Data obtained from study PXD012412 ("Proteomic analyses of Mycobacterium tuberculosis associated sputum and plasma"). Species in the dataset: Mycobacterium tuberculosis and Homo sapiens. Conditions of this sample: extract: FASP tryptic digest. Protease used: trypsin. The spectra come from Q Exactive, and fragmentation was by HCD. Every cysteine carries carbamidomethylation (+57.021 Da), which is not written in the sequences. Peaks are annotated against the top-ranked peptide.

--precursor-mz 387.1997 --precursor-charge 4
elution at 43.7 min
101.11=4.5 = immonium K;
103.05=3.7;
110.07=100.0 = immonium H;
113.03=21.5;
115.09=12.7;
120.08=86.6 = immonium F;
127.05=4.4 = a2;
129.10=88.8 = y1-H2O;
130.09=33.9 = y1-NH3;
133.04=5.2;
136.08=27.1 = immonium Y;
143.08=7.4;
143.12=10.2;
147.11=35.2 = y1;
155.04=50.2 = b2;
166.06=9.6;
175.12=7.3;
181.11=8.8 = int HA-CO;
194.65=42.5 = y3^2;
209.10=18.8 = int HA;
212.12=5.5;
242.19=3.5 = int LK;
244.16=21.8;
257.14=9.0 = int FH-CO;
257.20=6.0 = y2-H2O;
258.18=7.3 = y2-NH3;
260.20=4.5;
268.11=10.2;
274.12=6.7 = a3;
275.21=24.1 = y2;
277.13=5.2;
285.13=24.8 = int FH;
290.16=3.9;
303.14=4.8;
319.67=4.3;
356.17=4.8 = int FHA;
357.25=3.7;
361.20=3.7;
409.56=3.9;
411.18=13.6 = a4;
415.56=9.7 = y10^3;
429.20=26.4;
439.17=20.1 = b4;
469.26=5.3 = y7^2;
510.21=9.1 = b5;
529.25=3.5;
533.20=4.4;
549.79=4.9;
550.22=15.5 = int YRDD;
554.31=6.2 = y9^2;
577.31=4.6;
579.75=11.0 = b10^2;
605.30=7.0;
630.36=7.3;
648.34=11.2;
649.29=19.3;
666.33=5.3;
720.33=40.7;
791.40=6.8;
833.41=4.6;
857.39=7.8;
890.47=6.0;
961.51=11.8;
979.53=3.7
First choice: GN(-nh3)FHAVYRDDLKK (70%)